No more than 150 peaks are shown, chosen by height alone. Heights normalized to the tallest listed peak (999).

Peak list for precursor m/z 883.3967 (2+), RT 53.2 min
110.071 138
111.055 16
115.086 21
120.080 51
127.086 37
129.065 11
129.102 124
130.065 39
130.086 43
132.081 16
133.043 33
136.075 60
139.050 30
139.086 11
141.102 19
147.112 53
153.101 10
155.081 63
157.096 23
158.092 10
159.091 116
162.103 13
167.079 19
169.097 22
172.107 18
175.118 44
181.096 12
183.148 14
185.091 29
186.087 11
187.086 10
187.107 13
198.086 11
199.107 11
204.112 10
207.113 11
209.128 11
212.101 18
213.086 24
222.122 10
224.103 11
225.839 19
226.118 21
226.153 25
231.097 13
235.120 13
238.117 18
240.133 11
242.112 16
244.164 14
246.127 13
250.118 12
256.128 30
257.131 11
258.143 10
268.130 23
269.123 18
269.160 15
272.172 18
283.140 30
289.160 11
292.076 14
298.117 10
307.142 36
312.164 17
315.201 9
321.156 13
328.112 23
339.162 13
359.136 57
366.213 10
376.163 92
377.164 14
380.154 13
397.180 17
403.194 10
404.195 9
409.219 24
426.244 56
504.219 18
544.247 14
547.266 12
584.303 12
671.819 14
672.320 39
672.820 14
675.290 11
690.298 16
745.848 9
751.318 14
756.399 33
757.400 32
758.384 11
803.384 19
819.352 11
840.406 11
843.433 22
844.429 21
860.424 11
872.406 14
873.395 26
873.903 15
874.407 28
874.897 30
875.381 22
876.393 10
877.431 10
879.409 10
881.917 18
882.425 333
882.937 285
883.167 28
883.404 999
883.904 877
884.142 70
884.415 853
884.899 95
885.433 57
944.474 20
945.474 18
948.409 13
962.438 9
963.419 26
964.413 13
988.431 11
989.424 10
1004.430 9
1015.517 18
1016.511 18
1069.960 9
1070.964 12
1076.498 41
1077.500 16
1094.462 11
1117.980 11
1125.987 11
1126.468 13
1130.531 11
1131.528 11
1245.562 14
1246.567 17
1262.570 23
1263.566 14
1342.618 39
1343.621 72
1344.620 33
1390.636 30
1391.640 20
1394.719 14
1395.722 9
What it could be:
#1 KPGQNFMC(+57.02)LWQS(-18.01)C(+57.02)K | 90%
PTMs: carbamidomethylation on C8, dehydration on S12 and carbamidomethylation on C13 | Molecular formula: C77H116N22O20S3 | Monoisotopic mass: 1764.7898 Da | Explained intensity: 43% | Bonds covered: 10 of 13 | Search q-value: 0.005 | Measured neutral mass: 1764.779 Da | Order not fixed by the main ion series: G3-F6
Assignments: 147.11 y1+, 307.14 y2+, 376.16 y3+, 504.22 y4+, 690.30 y5+, 1094.46 y8+, 819.35 y13++, 226.15 b2+, 803.38 b7+, 963.42 b8+, 1076.50 b9+, 1262.57 b10+, 1390.64 b11+, 129.10 y1-H2O+, 130.09 y1-NH3+, 359.14 y3-NH3+, 209.13 b2-NH3+, 1245.56 b10-NH3+, 874.90 parent-NH3++, 883.40 parent++, 283.14 int(PGQ), 397.18 int(PGQN), 544.25 int(PGQNF), 675.29 int(PGQNFM), 120.08 imm(F), 133.04 imm(C(cam)), 159.09 imm(W), 377.16 y3+ isotope, 883.90 parent++ isotope, 1077.50 b9+ isotope, 1246.57 b10-NH3+ isotope, 1263.57 b10+ isotope, 1391.64 b11+ isotope

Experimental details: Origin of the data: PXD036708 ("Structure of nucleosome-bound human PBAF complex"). Origin (species): Homo sapiens. Recorded for this sample: strain: Expi293F; material: purified recombinant PBAF complex bound to acetylated nucleosome; treatment: DSS cross-linking with ADP-BeF3. The protease here was trypsin. MS instrument: Q Exactive | fragmentation: HCD.